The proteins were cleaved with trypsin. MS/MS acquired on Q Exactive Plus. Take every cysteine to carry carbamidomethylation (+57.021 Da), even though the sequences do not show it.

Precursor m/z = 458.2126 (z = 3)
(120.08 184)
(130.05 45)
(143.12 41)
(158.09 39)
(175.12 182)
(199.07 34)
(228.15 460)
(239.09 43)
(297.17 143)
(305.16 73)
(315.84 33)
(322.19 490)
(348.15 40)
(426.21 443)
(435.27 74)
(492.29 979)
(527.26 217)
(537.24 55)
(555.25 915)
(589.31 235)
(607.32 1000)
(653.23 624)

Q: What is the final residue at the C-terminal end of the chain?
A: Arginine (R)

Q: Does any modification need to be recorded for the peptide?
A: Yes; phosphorylation on S3.

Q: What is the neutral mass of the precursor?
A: By the relation M = (m/z − 1.00728) × 3, M is 1371.616 Da.

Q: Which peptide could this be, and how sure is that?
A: RAS[Phospho]EELDGLFR
Certainty: 0.99

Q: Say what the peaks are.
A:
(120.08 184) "imm F"
(130.05 45) "?"
(143.12 41) "?"
(158.09 39) "y1-NH3"
(175.12 182) "y1"
(199.07 34) "?"
(228.15 460) "b2"
(239.09 43) "?"
(297.17 143) "b3-H3PO4"
(305.16 73) "y2-NH3"
(315.84 33) "?"
(322.19 490) "y2"
(348.15 40) "?"
(426.21 443) "b4-H3PO4"
(435.27 74) "y3"
(492.29 979) "y4"
(527.26 217) "?"
(537.24 55) "?"
(555.25 915) "b5-H3PO4"
(589.31 235) "y5-H2O"
(607.32 1000) "y5"
(653.23 624) "b5"